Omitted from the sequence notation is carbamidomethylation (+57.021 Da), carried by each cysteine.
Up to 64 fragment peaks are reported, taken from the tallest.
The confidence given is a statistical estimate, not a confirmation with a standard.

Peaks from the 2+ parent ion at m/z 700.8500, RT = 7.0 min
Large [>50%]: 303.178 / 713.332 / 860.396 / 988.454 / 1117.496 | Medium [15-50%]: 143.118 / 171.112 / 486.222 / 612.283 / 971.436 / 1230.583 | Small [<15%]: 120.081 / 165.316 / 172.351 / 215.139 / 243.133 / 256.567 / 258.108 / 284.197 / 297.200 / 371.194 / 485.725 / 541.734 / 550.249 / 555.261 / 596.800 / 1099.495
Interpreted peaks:
860.396: y(8)
713.332: y(7)
988.454: y(9)
303.178: y(3)
1117.496: y(10)
171.112: b(2)
612.283: y(6)
486.222: y(9)-NH3++
1230.583: y(11)
143.118: a(2)
971.436: y(9)-NH3
284.197: b(3)
371.194: internal LEQ
555.261: y(5)
550.249: y(10)-H2O++
485.725: y(9)-H2O++
243.133: internal LE
1099.495: y(10)-H2O
215.139: internal LE-CO
258.108: internal EQ
120.081: imm. F
Peptide: VALEQFTGHDGAR (confidence 0.99)
Modifications: none | Elemental formula: C60H93N19O20 | Precursor error: +0.7 ppm | Backbone bonds with an ion: 8 of 12 | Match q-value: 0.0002 | Measured neutral mass: 1399.685 Da | Order not fixed by the main ion series: V1-A2, H9-D10, G11-R13

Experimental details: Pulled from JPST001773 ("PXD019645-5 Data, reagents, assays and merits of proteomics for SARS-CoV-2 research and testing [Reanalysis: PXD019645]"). Proteins were digested with trypsin. Acquisition was done on Orbitrap Fusion Lumos.